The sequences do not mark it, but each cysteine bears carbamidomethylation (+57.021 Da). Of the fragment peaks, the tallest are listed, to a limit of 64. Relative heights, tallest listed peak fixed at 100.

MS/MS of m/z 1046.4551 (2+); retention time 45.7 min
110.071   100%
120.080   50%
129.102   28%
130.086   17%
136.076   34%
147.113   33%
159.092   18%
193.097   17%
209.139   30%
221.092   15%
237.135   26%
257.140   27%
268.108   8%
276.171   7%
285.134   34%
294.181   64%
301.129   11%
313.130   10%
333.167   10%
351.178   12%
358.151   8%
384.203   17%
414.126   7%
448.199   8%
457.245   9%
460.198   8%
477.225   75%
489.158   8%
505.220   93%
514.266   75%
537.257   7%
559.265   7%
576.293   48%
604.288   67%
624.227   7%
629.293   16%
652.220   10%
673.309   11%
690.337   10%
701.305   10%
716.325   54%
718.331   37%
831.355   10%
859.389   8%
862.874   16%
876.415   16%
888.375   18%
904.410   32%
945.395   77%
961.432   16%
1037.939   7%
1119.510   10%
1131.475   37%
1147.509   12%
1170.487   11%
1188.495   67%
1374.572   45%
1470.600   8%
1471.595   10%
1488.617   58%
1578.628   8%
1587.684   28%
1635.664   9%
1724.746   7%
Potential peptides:
- GYFHVNWGWGGDSDGYFK [0.99]
PTMs: none | Theoretical neutral mass: 2090.8911 Da | Precursor error: +2.2 ppm | Matched intensity: 94% | Bond coverage: 16 of 17 | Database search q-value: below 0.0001 | Observed mass: 2090.896 Da
Interpreted peaks: y(1) 147.11, y(2) 294.18, y(3) 457.25, y(4) 514.27, y(5) 629.29, y(6) 716.33, y(7) 831.36, y(8) 888.38, y(9) 945.40, y(10) 1131.48, y(11) 1188.50, y(12) 1374.57, y(13) 1488.62, y(14) 1587.68, y(15) 1724.75, y(15) 2+ 862.87, b(2) 221.09, b(4) 505.22, b(5) 604.29, b(6) 718.33, b(7) 904.41, b(8) 961.43, b(9) 1147.51, b(14) 1578.63, b(15) 1635.66, y(1)-H2O 129.10, y(1)-NH3 130.09, y(2)-H2O 276.17, y(11)-H2O 1170.49, y(13)-H2O 1470.60, y(13)-NH3 1471.60, b(6)-NH3 701.31, a(2) 193.10, a(4) 477.23, a(5) 576.29, a(6) 690.34, a(7) 876.42, a(9) 1119.51, precursor-NH3 2+ 1037.94, int(HV-CO) 209.14, int(HV) 237.14, int(FH-CO) 257.14, int(FH) 285.13, int(NW) 301.13, int(HVN) 351.18, int(NWG) 358.15, int(FHV) 384.20, int(YFH) 448.20, int(HVNW) 537.26, immonium H 110.07, immonium F 120.08, immonium Y 136.08, immonium W 159.09

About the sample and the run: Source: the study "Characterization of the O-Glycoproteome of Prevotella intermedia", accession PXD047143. The sample was sourced from Prevotella intermedia ATCC 25611 = DSM 20706. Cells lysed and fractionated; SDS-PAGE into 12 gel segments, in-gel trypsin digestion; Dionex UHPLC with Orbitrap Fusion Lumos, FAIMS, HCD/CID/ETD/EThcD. Sample conditions: strain: ATCC 25611. Peptides were produced with trypsin as the protease. For these measurements the instrument was Orbitrap Fusion Lumos.